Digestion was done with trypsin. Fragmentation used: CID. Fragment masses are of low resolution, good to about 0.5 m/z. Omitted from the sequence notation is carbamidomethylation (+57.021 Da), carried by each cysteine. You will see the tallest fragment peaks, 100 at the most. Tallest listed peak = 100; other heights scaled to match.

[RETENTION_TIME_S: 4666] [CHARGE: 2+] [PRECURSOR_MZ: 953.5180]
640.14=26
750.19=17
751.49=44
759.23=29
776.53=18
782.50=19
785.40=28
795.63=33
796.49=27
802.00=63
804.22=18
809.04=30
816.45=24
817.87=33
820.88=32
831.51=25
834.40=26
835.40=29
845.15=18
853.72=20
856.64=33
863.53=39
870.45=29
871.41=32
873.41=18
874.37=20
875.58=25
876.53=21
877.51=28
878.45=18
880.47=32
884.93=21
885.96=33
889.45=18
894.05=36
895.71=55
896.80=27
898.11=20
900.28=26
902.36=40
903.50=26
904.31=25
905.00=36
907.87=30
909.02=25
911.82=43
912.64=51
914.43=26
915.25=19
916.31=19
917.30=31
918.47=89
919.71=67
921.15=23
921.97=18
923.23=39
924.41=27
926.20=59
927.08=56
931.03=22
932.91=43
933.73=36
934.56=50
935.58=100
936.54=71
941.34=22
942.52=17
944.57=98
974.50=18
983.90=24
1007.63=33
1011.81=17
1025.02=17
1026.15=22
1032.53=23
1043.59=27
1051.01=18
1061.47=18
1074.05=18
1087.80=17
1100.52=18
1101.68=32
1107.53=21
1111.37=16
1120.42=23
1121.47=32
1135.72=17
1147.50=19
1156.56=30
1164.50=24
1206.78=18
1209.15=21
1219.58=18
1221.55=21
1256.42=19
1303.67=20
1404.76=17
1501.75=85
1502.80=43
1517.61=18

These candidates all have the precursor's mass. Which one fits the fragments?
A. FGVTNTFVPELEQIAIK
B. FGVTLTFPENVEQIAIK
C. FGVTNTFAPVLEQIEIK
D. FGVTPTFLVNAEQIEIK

D. Matches among the b and y ions: 4 for A, 7 for B, 9 for C and 14 for D.

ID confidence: 0.99
What each peak is: 751.49 -> y13^2, 802.00 -> y14^2, 863.53 -> b8, 1043.59 -> y9, 1156.56 -> y10, 1303.67 -> y11, 1404.76 -> y12 or b13, 1501.75 -> y13, 1502.80 -> y13+i